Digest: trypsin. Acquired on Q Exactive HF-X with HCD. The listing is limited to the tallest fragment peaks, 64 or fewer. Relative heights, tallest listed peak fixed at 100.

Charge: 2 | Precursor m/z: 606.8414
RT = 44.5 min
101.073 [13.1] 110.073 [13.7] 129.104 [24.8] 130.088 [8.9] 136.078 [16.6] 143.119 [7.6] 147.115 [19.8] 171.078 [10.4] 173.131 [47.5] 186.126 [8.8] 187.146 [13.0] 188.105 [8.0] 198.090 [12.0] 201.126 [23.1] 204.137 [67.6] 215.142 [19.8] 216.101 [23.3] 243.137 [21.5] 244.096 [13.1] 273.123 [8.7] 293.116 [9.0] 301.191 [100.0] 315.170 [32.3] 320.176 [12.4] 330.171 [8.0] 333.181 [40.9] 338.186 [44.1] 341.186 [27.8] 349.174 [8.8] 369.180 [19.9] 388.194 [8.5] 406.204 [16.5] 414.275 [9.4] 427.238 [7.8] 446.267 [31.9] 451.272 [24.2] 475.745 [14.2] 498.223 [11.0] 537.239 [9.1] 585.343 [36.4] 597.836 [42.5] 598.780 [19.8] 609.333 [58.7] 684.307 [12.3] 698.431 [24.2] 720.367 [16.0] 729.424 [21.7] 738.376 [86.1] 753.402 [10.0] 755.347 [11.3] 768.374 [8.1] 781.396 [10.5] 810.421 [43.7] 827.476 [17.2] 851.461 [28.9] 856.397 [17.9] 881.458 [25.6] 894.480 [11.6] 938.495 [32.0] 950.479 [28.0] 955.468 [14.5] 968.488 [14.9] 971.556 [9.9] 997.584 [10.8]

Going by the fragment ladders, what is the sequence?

Charge 2+ and m/z 606.8414 put the neutral mass of the precursor at 1211.668 Da.

The y ladder begins at 19.018 (water plus a proton) and is read from the C-terminus:
y1 147.115: +128.097 = K
y2 204.137: +57.022 = G
y3 301.191: +97.054 = P
y4 414.275: +113.084 = L/I
y6 585.343: +171.068 = tentatively G + N, order unknown
y7 698.431: +113.088 = L/I
y8 827.476: +129.045 = E
y10 997.584: +170.108 = tentatively A + V, or G + L/I, order unknown
Spacing between the final y ion and MH+: 215.09 = tentatively N + T, or Q + S, order unknown

b series, read from the N-terminus, starting from a proton (1.007):
b2 216.101: +215.094 = tentatively N + T, or Q + S, order unknown
b3 273.123: +57.022 = G

Across the two ladders, b 273.123 to the complement of y 827.476: 113.08 = L/I

What the steps support is <215.094>GLEL<171.068>LPGK; they leave the rest open. Each L may be isoleucine.

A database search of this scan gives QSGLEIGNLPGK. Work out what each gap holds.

215.094 = QS (calculated 215.091)
171.068 = GN (calculated 171.064)
Its calculated mass is 1211.651 Da, and the precursor gives 1211.668.

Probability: 99%
Assignments: 301.191 -> y3, 204.137 -> y2, 597.836 -> precursor-H2O^2, 585.343 -> y6, 129.104 -> y1-H2O, 698.431 -> y7, 216.101 -> b2, 369.180 -> b4-NH3, 147.115 -> y1, 827.476 -> y8, 101.073 -> a1, 198.090 -> b2-H2O, 894.480 -> b9-H2O, 498.223 -> b5-NH3, 997.584 -> y10, 781.396 -> b8-H2O, 414.275 -> y4, 130.088 -> y1-NH3, 186.126 -> y2-H2O, 273.123 -> b3, 188.105 -> a2
Further peaks fit a co-eluting peptide: LSHISTGGGASLEYLEGK/3 at m/z 606.99, with 201.126 -> b2, 333.181 -> y3, 338.186 -> b3, 446.267 -> y4, 451.272 -> b4, 609.333 -> y5, 738.376 -> y6, 753.402 -> b8, 810.421 -> b9, 851.461 -> y7, 881.458 -> b10, 938.495 -> y8, 968.488 -> b11